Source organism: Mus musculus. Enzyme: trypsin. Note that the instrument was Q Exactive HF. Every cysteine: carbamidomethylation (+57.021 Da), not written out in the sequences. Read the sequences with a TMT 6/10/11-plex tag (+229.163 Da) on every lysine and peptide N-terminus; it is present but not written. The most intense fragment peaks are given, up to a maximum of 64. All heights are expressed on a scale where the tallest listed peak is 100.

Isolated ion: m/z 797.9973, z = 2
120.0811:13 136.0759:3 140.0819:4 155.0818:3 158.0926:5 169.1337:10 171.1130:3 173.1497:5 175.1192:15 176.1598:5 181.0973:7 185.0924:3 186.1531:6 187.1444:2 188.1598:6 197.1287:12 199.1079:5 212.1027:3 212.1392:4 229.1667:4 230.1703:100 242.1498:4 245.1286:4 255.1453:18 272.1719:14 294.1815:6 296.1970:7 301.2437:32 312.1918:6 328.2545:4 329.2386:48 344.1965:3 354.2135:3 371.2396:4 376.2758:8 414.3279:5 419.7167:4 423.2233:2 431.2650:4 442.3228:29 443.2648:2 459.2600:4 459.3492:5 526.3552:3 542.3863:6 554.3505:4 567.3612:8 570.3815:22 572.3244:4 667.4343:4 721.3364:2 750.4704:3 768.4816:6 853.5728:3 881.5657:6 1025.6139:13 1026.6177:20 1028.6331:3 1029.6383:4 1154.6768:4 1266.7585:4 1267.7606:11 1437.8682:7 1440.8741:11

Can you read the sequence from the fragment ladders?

A precursor at m/z 797.9973 with charge 2+ means a neutral mass of 1593.980 Da.

y series, reading in from the C-terminus, initial value water plus a proton (19.018):
y1 175.1192: +156.1014 = R
y2 272.1719: +97.0527 = P
y3 371.2396: +99.0677 = V
y5 567.3612: +196.1216 = tentatively P + V, order unknown
y(n) 1025.6139: +458.2527 = unidentified residues
y(n) 1266.7585: +241.1446 = tentatively L/I + Q, order unknown
Mass difference, last y ion to MH+: 328.23 = V with the terminal +229.16

Take a proton (1.007) as the start and read the b series from the N-terminus:
b1 329.2386: +328.2313 = V with the terminal +229.16
b2 442.3228: +113.0842 = L/I
b3 570.3815: +128.0587 = Q
b4 667.4343: +97.0528 = P
b5 768.4816: +101.0473 = T
b6 881.5657: +113.0841 = L/I
b7 1028.6331: +147.0674 = F

That gives VLQPTLF<196.1216>VPR; these steps do not settle the rest. L stands for leucine or isoleucine, which have the same mass.

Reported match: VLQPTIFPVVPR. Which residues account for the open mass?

- PV: calculated 196.121, observed 196.1216
Its calculated mass is 1593.981 Da, and the precursor gives 1593.980.

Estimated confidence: high
Peaks accounted for: {"Imm-F": 120.0811, "y1-NH3": 158.0926, "int(PV-CO)": 169.1337, "int(PT-CO)": 171.1130, "y1": 175.1192, "int(PT-H2O)": 181.0973, "int(PV)": 197.1287, "int(PT)": 199.1079, "cleaved tag": 230.1703, "int(LQ)": 242.1498, "int(FP)": 245.1286, "y2-NH3": 255.1453, "y2": 272.1719, "int(PTI-H2O)": 294.1815, "int(PVV)": 296.1970, "a1": 301.2437, "int(PTI)": 312.1918, "b1": 329.2386, "int(FPV)": 344.1965, "y3-NH3": 354.2135, "y3": 371.2396, "a2": 414.3279, "b2": 442.3228, "int(FPVV)": 443.2648, "int(PTIF)": 459.2600, "a3": 542.3863, "y5": 567.3612, "b3": 570.3815, "b4": 667.4343, "b5-H2O": 750.4704, "b5": 768.4816, "a6": 853.5728, "b6": 881.5657, "y9": 1025.6139, "b7": 1028.6331, "b7 iso1": 1029.6383, "y11": 1266.7585}